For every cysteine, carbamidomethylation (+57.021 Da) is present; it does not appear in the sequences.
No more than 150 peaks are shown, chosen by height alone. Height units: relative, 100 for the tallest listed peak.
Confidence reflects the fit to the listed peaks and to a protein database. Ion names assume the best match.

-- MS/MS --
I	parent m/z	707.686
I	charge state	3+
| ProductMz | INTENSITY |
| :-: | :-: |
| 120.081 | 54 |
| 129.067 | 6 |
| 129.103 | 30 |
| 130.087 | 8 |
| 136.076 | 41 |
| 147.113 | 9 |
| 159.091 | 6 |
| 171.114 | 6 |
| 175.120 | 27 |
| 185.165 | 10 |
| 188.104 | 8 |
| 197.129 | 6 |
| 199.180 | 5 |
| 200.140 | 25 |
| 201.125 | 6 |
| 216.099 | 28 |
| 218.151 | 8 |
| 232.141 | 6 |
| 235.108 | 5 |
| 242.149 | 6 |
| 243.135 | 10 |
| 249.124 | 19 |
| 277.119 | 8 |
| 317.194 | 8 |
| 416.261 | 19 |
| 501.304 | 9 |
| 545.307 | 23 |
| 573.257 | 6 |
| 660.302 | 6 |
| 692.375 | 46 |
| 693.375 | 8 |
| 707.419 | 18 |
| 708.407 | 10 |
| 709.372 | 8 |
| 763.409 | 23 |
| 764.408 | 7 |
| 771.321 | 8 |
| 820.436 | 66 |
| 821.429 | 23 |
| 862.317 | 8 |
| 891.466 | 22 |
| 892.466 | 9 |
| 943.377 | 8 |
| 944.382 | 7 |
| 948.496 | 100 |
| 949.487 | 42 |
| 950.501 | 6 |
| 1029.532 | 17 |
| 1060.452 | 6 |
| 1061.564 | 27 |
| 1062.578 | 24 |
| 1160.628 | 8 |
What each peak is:
120.081  F immonium
129.067  int. GA
171.114  int. LG
175.120  y1
188.104  a2
216.099  b2
242.149  int. LGA
243.135  int. LE
249.124  int. FE-CO
277.119  int. FE
317.194  y3
416.261  y4
545.307  y5
573.257  b5
692.375  y6
693.375  y6 iso1
763.409  y7
764.408  y7 iso1
820.436  y8
862.317  b7
891.466  y9
892.466  y9 iso1
943.377  b8-H2O
944.382  b8-H2O iso1
948.496  y10
1060.452  b9
1061.564  y11
1160.628  y12
Assignment: NTLEDECVVLGAGAFEVAAR
Reliability: 50%
Other possibilities: NTIEDECVVLGAGAFEVAAR (confidence 50%)
Mass alone cannot separate the I and L versions.
Precursor neutral mass: 2120.036 Da

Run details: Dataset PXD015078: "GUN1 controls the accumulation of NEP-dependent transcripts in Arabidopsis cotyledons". Species of origin: Arabidopsis thaliana. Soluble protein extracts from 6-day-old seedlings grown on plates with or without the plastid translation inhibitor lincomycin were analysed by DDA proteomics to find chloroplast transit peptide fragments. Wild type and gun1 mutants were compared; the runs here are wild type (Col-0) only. Experimental condition: strain: Col-0; genotype: wild type; material: seedlings (cotyledons); treatment: lincomycin; time: 6 days after sowing; extract: soluble protein fraction. Peptides were produced with trypsin as the protease. Mass spectrometer: Q Exactive.